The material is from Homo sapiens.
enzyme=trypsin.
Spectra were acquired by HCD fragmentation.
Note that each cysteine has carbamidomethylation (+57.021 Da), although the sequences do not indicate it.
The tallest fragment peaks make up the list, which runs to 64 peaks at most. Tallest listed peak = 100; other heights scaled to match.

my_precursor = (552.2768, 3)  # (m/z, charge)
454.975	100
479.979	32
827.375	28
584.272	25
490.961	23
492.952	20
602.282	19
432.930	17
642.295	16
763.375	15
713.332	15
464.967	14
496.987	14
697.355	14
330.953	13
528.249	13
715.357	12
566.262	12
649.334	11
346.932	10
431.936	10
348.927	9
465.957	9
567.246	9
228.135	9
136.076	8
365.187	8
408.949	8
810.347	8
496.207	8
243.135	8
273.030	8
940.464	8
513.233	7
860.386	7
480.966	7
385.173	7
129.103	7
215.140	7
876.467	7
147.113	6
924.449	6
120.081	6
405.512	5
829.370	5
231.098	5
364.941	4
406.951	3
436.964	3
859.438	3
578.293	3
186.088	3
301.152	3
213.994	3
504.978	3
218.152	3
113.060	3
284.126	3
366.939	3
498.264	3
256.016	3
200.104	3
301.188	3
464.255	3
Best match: QATETAILNANYM[+15.9949]AK
Assignment confidence: 99%
Calculated monoisotopic mass: 1653.8032 Da | Intensity explained: 34% | Bonds covered: 11 of 14 | Source protein: Glycine dehydrogenase (decarboxylating), mitochondrial (GLDC, P23378) | Protein positions: 828-842 | Protein's organism: Homo sapiens | Order taken from the database: Q1-A2, E4-A6
Fragment assignments:
129.10  y1-H2O
136.08  immonium Y
147.11  y1
200.10  b2
218.15  y2
284.13  b3-NH3
301.15  b3
301.19  y3-CH4SO
365.19  y3
464.26  y4-CH4SO
513.23  b5-H2O
528.25  y4
578.29  y5-CH4SO
584.27  b6-H2O
602.28  b6
642.30  y5
649.33  y6-CH4SO
697.36  b7-H2O
713.33  y6
763.38  y7-CH4SO
810.35  y7-NH3
827.38  y7
940.46  y8